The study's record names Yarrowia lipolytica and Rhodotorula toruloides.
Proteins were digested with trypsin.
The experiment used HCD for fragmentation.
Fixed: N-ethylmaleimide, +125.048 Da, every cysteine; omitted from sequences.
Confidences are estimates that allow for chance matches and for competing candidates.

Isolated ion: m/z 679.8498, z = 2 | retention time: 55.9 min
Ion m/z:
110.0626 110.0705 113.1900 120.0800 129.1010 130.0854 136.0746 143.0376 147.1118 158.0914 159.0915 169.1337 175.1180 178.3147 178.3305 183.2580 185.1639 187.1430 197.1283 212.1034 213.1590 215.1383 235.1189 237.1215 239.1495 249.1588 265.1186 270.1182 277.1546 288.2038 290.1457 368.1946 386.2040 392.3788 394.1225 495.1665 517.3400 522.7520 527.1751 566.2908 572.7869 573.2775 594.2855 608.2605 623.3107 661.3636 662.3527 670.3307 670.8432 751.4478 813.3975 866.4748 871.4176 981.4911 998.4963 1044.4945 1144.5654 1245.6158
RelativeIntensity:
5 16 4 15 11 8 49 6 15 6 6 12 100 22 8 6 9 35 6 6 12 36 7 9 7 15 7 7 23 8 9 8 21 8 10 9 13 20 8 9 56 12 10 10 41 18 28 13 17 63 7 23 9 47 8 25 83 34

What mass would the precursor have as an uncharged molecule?
Neutral mass = 2 × (m/z − 1.00728) = 1357.685 Da.

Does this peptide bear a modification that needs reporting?
The answer is no.

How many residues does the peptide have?
Its length is 12 residues.

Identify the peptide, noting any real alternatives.
- ITYDDPHSLGLK (almost certain)

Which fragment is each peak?
1144.57 y10
751.45 y7
572.79 y10++
136.07 imm(Y)
623.31 y11++
215.14 b2
187.14 a2
1245.62 y11
866.47 y8
670.84 parent-H2O++
110.07 imm(H)
147.11 y1
517.34 y5
129.10 y1-H2O
394.12 internal YDD
608.26 b5
130.09 y1-NH3
235.12 internal PH
265.12 internal TY
197.13 b2-H2O

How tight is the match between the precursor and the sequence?
That is an error of -2.0 ppm, since the calculated m/z is 679.8512.

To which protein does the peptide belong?
FGENESH: predicted gene_5.185 protein (FGENESH: predicted gene_5.185, A0A0K3CAN1, Rhodotorula toruloides), residues 753 to 764; it is shared, with other genes numbering 3.

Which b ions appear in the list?
b2 and b5.

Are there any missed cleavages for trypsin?
Count: 0.